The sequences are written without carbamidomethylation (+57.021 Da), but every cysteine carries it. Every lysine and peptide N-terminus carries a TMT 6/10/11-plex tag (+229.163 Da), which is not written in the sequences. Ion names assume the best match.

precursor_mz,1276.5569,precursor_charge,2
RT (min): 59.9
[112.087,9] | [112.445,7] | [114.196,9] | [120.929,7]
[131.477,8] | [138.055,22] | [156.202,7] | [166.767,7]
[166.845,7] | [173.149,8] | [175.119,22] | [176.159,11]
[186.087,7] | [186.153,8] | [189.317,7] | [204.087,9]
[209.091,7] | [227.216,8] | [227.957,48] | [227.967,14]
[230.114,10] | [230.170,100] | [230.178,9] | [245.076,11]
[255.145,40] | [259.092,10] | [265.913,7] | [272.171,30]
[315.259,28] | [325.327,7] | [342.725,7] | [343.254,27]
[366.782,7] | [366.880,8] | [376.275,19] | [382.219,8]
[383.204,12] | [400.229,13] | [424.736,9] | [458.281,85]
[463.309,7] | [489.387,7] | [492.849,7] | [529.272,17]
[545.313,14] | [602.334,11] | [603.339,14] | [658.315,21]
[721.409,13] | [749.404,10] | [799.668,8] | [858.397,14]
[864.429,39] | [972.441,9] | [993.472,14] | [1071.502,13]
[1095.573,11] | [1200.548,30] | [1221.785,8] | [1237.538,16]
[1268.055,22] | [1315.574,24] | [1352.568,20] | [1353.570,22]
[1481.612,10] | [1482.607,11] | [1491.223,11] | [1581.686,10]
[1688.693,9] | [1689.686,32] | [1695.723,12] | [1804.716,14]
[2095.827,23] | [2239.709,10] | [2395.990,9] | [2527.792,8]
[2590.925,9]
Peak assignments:
- y1, 175.119
- y2, 272.171
- y3, 400.229
- y4, 529.272
- y5, 658.315
- y7, 858.397
- y8, 972.441
- y9, 1071.502
- y10, 1200.548
- y11, 1315.574
- y14, 1688.693
- b1, 343.254
- b2, 458.281
- b3, 545.313
- b4, 602.334
- b5, 749.404
- b6, 864.429
- b7, 993.472
- b9, 1237.538
- b10, 1352.568
- b11, 1481.612
- y2-NH3, 255.145
- y3-H2O, 382.219
- y3-NH3, 383.204
- a1, 315.259
- a5, 721.409
- precursor-NH3²⁺, 1268.055
- NA internal, 186.087
- DE internal, 245.076
- EE internal, 259.092
- immonium R-NH3, 112.087
- tag ion, 230.170
- b10 13C, 1353.570
- b11 13C, 1482.607
Top candidate: LDSGFDEEDDEVNAEEEQPR
Confidence: confident
Error: -1.7 ppm
Share of listed intensity explained: 61%
Bonds covered: 17 of 19
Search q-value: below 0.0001
Observed mass: 2551.099 Da

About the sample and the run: The origin of the sample is Drosophila melanogaster. Experimental condition: material: embryos; time: 18-24 h after egg laying; extract: anti-HA immunoprecipitation; mixed conditions: BRWD3-HA IP and Oregon-R control IP, 3 replicates each. Proteins were subjected to digestion with trypsin. How were the spectra acquired? On Orbitrap Fusion, using HCD.